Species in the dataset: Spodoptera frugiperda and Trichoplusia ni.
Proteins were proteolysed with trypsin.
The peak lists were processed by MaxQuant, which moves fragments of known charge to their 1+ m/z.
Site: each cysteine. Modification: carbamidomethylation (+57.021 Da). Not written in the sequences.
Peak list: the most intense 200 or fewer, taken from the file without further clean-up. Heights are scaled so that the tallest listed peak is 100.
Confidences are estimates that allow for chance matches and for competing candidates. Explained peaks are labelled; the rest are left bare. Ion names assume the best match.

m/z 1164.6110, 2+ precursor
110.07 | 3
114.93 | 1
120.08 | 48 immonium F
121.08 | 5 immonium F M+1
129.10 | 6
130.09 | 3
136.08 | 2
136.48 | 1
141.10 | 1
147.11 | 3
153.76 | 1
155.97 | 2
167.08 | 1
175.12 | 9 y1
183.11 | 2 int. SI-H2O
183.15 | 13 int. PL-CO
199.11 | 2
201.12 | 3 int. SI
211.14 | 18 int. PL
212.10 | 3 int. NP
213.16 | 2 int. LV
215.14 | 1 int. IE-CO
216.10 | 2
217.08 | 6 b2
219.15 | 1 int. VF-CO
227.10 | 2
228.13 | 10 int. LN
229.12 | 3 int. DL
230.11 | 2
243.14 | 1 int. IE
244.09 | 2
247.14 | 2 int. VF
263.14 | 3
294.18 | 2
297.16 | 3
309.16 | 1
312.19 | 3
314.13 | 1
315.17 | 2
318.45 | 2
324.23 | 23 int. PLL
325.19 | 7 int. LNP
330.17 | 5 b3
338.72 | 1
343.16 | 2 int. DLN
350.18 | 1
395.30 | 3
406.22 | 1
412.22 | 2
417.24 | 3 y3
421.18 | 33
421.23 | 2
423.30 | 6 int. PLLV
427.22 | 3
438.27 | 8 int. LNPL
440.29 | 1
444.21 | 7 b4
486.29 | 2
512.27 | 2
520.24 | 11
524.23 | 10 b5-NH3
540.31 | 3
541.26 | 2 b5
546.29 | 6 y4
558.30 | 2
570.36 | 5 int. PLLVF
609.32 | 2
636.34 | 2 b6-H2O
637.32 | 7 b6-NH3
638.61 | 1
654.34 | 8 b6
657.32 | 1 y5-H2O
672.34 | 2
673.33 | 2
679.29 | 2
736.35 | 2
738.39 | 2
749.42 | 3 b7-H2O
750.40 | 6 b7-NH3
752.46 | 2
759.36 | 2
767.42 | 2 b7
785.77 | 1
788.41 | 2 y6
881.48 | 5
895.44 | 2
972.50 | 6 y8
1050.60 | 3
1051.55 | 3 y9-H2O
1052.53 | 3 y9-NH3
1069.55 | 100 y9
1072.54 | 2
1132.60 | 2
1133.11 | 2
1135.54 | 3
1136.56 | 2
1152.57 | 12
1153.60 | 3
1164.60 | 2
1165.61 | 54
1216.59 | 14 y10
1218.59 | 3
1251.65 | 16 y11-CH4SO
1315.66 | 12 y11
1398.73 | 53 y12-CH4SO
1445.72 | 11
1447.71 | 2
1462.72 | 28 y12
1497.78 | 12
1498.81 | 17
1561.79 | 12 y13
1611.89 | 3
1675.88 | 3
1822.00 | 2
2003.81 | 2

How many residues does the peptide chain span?
It has 20 residues.

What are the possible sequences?
TDLNPLLVFVM[Oxidation]PPSIEELER
Confidence: 99%

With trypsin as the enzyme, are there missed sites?
Missed sites: 0.

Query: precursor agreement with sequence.
The theoretical m/z is 1164.6114, which gives an error of -0.4 ppm.